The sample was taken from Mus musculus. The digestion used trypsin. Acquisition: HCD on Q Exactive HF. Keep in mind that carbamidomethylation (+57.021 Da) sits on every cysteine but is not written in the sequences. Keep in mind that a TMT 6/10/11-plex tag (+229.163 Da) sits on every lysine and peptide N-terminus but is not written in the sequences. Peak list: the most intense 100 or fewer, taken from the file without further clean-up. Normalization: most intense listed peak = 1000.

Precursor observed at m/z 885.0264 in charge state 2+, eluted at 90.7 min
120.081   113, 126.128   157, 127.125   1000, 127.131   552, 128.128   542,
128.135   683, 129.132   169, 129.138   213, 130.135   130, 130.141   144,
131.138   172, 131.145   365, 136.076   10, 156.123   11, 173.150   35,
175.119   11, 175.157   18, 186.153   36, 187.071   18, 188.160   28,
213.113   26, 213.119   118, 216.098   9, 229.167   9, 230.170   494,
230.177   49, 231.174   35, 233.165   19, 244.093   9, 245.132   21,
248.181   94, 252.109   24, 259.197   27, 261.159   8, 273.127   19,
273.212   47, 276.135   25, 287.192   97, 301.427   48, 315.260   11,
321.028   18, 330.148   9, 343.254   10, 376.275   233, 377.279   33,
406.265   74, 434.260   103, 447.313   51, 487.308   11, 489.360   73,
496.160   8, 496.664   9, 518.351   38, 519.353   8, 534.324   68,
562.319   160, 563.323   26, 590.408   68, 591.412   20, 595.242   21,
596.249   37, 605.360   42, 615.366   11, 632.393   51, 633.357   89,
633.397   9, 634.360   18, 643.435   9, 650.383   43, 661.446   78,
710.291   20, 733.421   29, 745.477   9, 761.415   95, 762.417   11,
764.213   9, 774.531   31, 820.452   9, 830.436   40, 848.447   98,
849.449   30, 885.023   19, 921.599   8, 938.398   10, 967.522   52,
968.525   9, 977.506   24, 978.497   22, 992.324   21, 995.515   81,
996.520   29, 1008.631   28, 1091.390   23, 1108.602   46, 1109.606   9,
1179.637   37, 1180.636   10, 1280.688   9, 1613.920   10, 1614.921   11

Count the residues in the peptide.
A total of 12 residues.

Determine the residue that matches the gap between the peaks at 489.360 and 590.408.
Here the gap is 101.048, a match for threonine (T) with its residue mass of 101.048.

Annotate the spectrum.
y1 +K 376.275; y2 +L 489.360; y3 +T 590.408; y4 +A 661.446; y5 +I 774.531; y6 +F 921.599; y7 +S 1008.631; b1 +G 287.192; b2 +F 434.260; b3 +Q 562.319; b4 +A 633.357; b5 +Q 761.415; b6 +S 848.447; b7 +F 995.515; b8 +I 1108.602; b9 +A 1179.637; b10 +T 1280.688; y4-H2O 643.435; y11-NH3++ 733.421; b6-H2O 830.436; b7-H2O 977.506; b7-NH3 978.497; a1 259.197; a2 406.265; a3 534.324; a4 605.360; a6 820.452; a7 967.522; p++ 885.023; int QS 216.098; int FI-CO 233.165; int FI 261.159; int FQ 276.135; Imm-F 120.081; cleaved tag 230.170; reporter 126.128; reporter 127.125; reporter 127.131; reporter 128.128; reporter 128.135; reporter 129.132; reporter 129.138; reporter 130.135; reporter 130.141; reporter 131.138; reporter 131.145; cleaved tag isotope 231.174; y1 isotope 377.279; b3 isotope 563.323; y3 isotope 591.412; b4 isotope 634.360; b5 isotope 762.417; b6 isotope 849.449; a7 isotope 968.525; b7 isotope 996.520; b8 isotope 1109.606; b9 isotope 1180.636

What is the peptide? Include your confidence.
GFQAQSFIATLK - 99%

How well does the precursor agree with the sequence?
The expected m/z is 885.0217, making the error +5.3 ppm.